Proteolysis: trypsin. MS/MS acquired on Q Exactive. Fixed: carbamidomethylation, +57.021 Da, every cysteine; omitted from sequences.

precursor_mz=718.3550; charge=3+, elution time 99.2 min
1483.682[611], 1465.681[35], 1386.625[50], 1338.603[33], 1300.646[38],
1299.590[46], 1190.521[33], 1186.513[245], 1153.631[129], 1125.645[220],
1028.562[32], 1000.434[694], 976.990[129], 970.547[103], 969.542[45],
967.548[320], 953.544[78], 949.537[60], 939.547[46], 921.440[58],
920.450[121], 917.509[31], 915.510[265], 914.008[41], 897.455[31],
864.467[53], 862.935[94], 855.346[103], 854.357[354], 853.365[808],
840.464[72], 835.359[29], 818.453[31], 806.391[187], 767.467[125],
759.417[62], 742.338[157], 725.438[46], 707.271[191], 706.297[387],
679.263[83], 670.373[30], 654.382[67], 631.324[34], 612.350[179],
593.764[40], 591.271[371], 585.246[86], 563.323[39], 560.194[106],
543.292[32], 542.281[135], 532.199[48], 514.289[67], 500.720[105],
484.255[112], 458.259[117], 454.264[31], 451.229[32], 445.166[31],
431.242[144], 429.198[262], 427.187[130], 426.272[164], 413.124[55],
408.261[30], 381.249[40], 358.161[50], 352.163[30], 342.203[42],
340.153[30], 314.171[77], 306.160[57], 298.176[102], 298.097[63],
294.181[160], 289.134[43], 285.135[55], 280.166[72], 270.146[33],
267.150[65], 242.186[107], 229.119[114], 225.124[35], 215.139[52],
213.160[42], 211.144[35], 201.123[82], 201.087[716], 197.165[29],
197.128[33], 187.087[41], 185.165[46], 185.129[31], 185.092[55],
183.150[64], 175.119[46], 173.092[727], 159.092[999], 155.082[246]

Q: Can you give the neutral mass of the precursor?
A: 2152.043 Da, calculated as (m/z − 1.00728) × 3.

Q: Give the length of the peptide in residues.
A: Length: 17 residues.

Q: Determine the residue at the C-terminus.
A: K, lysine.

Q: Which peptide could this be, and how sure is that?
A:
  AELDIKPSLWFFDCHFK | near certain, 99%

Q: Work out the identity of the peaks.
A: 294.18 (y2 +FK); 431.24 (y3 +H); 591.27 (y4 +C); 706.30 (y5 +D); 853.37 (y6 +F); 427.19 (y6++); 1000.43 (y7 +F); 500.72 (y7++); 1186.51 (y8 +W); 593.76 (y8++); 1299.59 (y9 +L); 1386.63 (y10 +S); 1483.68 (y11 +P); 742.34 (y11++); 806.39 (y12++ +K); 862.94 (y13++ +I); 920.45 (y14++ +D); 976.99 (y15++ +L); 201.09 (b2 +AE); 314.17 (b3 +L); 429.20 (b4 +D); 542.28 (b5 +I); 670.37 (b6 +K); 967.55 (b9 +PSL); 1153.63 (b10 +W); 835.36 (y6-H2O); 585.25 (y8-NH3++); 1465.68 (y11-H2O); 949.54 (b9-H2O); 921.44 (b15-H2O++); 173.09 (a2); 514.29 (a5); 939.55 (a9); 185.09 (internal PS); 201.12 (internal SL); 229.12 (internal LD); 242.19 (internal IK); 280.17 (internal PSL-H2O); 285.14 (internal HF); 298.10 (internal CH); 298.18 (internal PSL); 340.15 (internal ELD-H2O); 342.20 (internal LDI); 358.16 (internal ELD); 413.12 (internal DCH); 426.27 (internal IKPS); 445.17 (internal CHF); 454.26 (internal DIKP); 484.26 (internal PSLW); 560.19 (internal FDCH); 631.32 (internal PSLWF); 159.09 (imm. W)

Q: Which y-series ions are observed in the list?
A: y2, y3, y4, y5, y6, y7, y8, y9, y10, y11, y12, y13, y14 and y15.

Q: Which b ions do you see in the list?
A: b2, b3, b4, b5, b6, b9 and b10.

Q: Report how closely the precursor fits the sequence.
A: Since the calculated m/z is 718.3557, the error works out to -0.9 ppm.